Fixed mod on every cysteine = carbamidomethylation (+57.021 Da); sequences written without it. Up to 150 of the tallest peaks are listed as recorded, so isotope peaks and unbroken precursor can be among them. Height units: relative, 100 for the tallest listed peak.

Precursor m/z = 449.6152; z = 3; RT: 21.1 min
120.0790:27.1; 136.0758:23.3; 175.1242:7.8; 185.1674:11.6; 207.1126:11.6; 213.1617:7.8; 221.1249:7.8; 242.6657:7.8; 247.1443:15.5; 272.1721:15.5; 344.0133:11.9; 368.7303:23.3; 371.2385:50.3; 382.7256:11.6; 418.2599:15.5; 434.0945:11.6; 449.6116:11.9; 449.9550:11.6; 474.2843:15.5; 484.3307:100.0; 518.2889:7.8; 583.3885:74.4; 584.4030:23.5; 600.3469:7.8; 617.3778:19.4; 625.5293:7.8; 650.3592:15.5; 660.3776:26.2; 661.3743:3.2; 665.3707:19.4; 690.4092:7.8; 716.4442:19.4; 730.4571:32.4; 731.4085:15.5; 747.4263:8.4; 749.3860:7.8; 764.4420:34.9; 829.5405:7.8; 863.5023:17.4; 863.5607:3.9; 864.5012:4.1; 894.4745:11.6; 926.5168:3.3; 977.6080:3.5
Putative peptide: KKFNVFVIVPR (secure, 99%)
Mods: none
Calculated mass: 1345.8234 Da
Precursor mass error: +0.3 ppm
Intensity explained: 57%
Bond coverage: 6 of 10
Observed mass: 1345.824 Da
Order not shown by the fragments: K1-N4, P10-R11
Fragment assignments: 120.0790 is immonium F, 242.6657 is y4 2+, 247.1443 is internal VF, 272.1721 is y2, 371.2385 is y3, 382.7256 is b6 2+, 449.6116 is p 3+, 484.3307 is y4, 583.3885 is y5, 600.3469 is b5-NH3, 617.3778 is b5, 730.4571 is y6, 747.4263 is b6-NH3, 764.4420 is b6, 829.5405 is y7, 863.5023 is b7, 864.5012 is b7 M+1

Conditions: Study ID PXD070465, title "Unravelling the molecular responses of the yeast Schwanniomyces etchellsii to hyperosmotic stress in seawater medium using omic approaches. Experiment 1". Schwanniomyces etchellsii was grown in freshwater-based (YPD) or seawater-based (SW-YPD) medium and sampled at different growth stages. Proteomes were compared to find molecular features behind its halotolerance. The sample: organism: Schwanniomyces etchellsii; strain: CECT 11406; material: yeast cells. Cleaved with trypsin. Instrument = TripleTOF 6600+.